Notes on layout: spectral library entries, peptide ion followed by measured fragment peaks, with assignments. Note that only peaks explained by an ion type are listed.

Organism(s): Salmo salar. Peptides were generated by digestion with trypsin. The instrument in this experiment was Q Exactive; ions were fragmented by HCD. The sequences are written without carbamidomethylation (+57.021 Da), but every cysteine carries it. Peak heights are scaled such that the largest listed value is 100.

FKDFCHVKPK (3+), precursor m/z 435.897
101.108	3	Imm-K
110.072	15	Imm-H
120.081	85	Imm-F
129.102	100	y1-H2O+
130.086	4	y1-NH3+
133.043	6	Imm-C(cam)
147.113	9	y1+
209.140	3	HV-CO internal
226.155	18	y2-H2O+
237.135	9	HV internal
244.166	31	y2+
276.171	3	b2+
298.098	4	CH internal
354.250	3	y3-H2O+
365.231	3	HVK internal
372.261	8	y3+
384.714	3	y6++
391.197	3	b3+
397.167	3	CHV internal
458.248	3	y7++
471.328	3	y4+
506.755	3	y8-H2O++
507.254	3	y8-H2O++ M+1
515.761	6	y8++
560.195	5	DFCH internal
608.388	4	y5+
Est. probability: 99%